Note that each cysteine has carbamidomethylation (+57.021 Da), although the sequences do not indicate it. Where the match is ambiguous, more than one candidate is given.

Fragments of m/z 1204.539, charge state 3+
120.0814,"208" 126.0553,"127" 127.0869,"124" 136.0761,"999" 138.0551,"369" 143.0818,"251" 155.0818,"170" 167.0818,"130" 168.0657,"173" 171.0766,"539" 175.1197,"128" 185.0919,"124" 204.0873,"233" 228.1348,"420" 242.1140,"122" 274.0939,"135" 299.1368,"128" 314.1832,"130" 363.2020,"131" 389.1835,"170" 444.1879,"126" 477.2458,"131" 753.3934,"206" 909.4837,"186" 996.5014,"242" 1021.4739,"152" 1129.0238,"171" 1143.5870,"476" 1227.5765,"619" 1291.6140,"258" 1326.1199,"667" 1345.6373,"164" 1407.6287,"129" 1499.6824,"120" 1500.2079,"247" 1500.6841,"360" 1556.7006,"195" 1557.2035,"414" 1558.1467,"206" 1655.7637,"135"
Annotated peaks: no ion series assigned
Best hit: unidentified

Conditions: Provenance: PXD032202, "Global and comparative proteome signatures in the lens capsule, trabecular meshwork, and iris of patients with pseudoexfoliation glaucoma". Material from Homo sapiens was analysed. Protease: trypsin. Spectra were recorded on Q Exactive using HCD fragmentation.